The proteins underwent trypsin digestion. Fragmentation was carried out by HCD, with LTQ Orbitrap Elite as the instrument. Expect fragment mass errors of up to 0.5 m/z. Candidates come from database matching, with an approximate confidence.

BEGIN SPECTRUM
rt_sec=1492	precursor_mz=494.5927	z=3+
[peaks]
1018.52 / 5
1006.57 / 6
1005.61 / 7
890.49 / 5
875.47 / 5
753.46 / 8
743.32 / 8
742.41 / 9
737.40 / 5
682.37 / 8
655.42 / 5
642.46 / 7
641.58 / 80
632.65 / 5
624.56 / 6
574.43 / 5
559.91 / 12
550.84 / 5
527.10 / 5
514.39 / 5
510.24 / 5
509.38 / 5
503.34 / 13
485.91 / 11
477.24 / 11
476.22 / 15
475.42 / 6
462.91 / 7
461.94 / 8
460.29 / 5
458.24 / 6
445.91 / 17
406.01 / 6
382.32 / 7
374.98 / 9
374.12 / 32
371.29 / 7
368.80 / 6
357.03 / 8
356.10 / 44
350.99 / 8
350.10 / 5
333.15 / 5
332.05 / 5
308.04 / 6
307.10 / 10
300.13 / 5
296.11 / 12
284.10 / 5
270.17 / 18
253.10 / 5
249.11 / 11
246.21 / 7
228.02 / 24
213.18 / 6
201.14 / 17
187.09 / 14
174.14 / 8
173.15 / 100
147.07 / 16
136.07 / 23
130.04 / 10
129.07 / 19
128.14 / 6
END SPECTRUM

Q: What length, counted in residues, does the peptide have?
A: Peptide length = 13 residues.

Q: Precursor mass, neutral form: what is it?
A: Computed: 1480.756 Da. Method: (m/z − 1.00728) × 3.

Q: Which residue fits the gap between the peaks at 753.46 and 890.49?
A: The residue mass of histidine (H) is 137.06, which matches the gap of 137.03.

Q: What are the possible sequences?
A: TVYLDHAATTYVK
Confidence: confident

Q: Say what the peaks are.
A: 129.07 y1-H2O+; 136.07 immonium Y; 147.07 y1+; 173.15 a2+; 201.14 b2+; 228.02 y2-H2O+; 246.21 y2+; 356.10 b6-H2O++; 445.91 y8++; 503.34 y9++; 559.91 y10++; 641.58 y11++; 682.37 y6+; 753.46 y7+; 890.49 y8+; 1005.61 y9+; 1006.57 y9+ isotope

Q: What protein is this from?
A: Cysteine desulfurase IscS (iscS, B8I3D7, Ruminiclostridium cellulolyticum), residues 5 to 17.

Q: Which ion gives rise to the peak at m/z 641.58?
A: m/z 641.58 is labelled y11++, which refers to the last 11 residues (YLDHAATTYVK), charge 2+.

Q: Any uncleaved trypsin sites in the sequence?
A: No, none.